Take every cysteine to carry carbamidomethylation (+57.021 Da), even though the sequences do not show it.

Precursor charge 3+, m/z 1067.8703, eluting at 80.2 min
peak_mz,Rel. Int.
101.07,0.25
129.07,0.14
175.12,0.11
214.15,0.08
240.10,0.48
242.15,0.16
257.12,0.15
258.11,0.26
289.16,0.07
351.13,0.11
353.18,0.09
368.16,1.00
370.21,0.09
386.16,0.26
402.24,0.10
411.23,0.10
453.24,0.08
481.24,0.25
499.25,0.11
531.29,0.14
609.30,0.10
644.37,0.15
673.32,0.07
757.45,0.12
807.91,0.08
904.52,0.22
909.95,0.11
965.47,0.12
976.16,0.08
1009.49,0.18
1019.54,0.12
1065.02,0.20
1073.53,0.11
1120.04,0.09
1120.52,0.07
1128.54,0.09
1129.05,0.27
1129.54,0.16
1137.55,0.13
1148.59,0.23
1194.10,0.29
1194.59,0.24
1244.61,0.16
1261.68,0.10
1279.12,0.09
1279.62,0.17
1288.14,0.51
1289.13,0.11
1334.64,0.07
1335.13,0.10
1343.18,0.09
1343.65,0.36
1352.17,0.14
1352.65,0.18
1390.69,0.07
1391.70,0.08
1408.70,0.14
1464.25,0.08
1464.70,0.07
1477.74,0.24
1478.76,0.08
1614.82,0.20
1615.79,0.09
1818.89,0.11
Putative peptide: EQQLQSTLQQAQGFHSEIEDFLLELNR
Certainty: confident, 99%
PTMs: none
Calculated mass: 3200.5738 Da
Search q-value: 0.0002
Species: Mus musculus
Residues whose order the peaks leave open: E1-Q2, A11-Q12, G13-F14
Peak labels: 101.07 [imm. Q], 175.12 [y1], 214.15 [QL-CO internal], 240.10 [b2-H2O], 242.15 [QL internal], 257.12 [QQ internal], 258.11 [b2], 289.16 [y2], 368.16 [b3-H2O], 370.21 [QQL internal], 386.16 [b3], 402.24 [y3], 481.24 [b4-H2O], 499.25 [b4], 531.29 [y4], 609.30 [b5-H2O], 644.37 [y5], 757.45 [y6], 807.91 [y13^2], 904.52 [y7], 909.95 [y15^2], 965.47 [y16-NH3^2], 1009.49 [y17^2], 1019.54 [y8], 1065.02 [y18-NH3^2], 1073.53 [y18^2], 1128.54 [y19-H2O^2], 1129.05 [y19-NH3^2], 1129.54 [y19-NH3^2 13C], 1137.55 [y19^2], 1148.59 [y9], 1194.10 [y20^2], 1194.59 [y20^2 13C], 1244.61 [y21^2], 1261.68 [y10], 1279.12 [y22-H2O^2], 1279.62 [b22^2], 1288.14 [y22^2], 1343.18 [y23-H2O^2], 1343.65 [y23-NH3^2], 1352.17 [y23^2], 1352.65 [y23^2 13C], 1390.69 [y11], 1391.70 [y11 13C], 1408.70 [y24^2], 1477.74 [y12], 1478.76 [y12 13C], 1614.82 [y13], 1818.89 [y15]

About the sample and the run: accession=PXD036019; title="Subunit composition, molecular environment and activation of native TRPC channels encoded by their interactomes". The study covers Mus musculus and Rattus norvegicus. The sample: material: brain plasma membrane-enriched fraction; genotype: TRPC1 knockout; treatment: affinity purification with anti-TRPC1 antibodies (1A+1B); extract: solubilised in ComplexioLyte CL-91. Digestion of the proteins employed trypsin.